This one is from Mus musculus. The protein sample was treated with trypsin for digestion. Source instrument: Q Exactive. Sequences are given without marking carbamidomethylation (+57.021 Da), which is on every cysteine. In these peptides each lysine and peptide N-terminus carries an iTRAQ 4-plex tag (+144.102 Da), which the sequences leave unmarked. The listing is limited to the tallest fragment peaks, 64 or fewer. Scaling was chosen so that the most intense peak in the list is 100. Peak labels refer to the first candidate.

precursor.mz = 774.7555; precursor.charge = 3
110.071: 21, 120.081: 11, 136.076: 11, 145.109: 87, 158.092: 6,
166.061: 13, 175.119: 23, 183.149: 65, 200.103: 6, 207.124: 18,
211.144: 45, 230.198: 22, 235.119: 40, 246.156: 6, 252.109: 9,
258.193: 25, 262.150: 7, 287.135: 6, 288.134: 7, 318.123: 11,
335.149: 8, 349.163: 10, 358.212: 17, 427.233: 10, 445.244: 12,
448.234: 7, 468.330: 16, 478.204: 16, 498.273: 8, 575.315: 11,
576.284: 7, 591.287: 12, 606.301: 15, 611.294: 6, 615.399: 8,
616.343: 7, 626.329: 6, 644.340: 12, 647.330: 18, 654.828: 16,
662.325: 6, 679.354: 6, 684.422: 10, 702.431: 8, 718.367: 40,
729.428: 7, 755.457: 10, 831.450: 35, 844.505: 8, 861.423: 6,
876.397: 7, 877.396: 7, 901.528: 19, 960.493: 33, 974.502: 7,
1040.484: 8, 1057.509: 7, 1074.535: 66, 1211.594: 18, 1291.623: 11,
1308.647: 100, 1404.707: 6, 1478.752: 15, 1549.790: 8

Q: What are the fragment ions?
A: 175.12 y1; 335.15 y2; 448.23 y3; 647.33 y5; 718.37 y6; 831.45 y7; 960.49 y8; 1074.54 y9; 1211.59 y10; 606.30 y10 2+; 1308.65 y11; 654.83 y11 2+; 1478.75 y13; 1549.79 y14; 258.19 b1; 468.33 b3; 615.40 b4; 702.43 b5; 844.51 b7; 901.53 b8; 158.09 y1-NH3; 318.12 y2-NH3; 1057.51 y9-NH3; 1291.62 y11-NH3; 1404.71 y12-NH3; 684.42 b5-H2O; 755.46 b6-H2O; 230.20 a1; 183.15 int. PI-CO; 200.10 int. AQ; 207.12 int. PH-CO; 211.14 int. PI; 235.12 int. PH; 252.11 int. HN; 287.14 int. SAAG; 349.16 int. PHN; 358.21 int. PIF; 445.24 int. PIFS; 478.20 int. PHNE; 591.29 int. PHNEI; 662.33 int. PHNEIA; 110.07 imm. H; 120.08 imm. F; 145.11 whole tag

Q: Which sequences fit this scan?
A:
1. IPIFSAAGLPHNEIAAQICR (confidence 0.99)

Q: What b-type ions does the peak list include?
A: b1, b3, b4, b5, b7 and b8.

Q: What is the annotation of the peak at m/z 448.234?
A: That peak, m/z 448.234, is y3: the last 3 residues (ICR), charge 1+.

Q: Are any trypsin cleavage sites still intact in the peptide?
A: The peptide contains none.